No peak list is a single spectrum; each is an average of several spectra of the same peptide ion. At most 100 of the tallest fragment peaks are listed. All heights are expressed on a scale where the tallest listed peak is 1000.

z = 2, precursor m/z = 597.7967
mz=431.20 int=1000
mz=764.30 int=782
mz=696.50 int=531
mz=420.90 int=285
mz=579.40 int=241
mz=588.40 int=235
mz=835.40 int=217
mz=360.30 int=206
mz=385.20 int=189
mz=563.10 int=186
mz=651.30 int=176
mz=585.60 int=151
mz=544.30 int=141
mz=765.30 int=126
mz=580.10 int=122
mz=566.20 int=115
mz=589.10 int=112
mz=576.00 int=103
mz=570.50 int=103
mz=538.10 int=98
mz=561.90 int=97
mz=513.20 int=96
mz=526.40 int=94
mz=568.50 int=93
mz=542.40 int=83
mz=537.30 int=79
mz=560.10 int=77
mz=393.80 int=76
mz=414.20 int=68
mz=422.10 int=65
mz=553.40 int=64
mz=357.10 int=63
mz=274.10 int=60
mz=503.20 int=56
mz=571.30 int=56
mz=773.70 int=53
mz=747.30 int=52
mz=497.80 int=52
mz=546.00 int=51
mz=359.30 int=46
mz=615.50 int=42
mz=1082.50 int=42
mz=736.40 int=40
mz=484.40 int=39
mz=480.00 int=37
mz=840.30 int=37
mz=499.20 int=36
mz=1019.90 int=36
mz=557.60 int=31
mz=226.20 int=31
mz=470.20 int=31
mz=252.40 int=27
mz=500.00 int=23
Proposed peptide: E[-18.0106]NEPQAIANAR
P(correct): 0.99
PTMs: cyclisation to pyroglutamate on E1 | Molecular formula: C49H79N17O18 | Calculated mass: 1193.5789 Da | Share of listed intensity explained: 52% | Backbone bonds with an ion: 7 of 10 | Protein's organism: Schizosaccharomyces pombe
Annotated peaks:
b_2: 226.20
y_3: 360.30
y_4-17: 414.20
y_8(2+): 420.90
y_4: 431.20
y_10(2+): 542.40
y_5: 544.30
b_5-17: 563.10
b_5: 580.10
parent-18(2+): 589.10
b_6: 651.30
a_7: 736.40
b_7-17: 747.30
b_7: 764.30
b_7 13C: 765.30
b_8: 835.40

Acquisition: Source organism: Schizosaccharomyces pombe. Ions fragmented via CID. Fragments were measured at unit resolution, so match them within 0.5 m/z.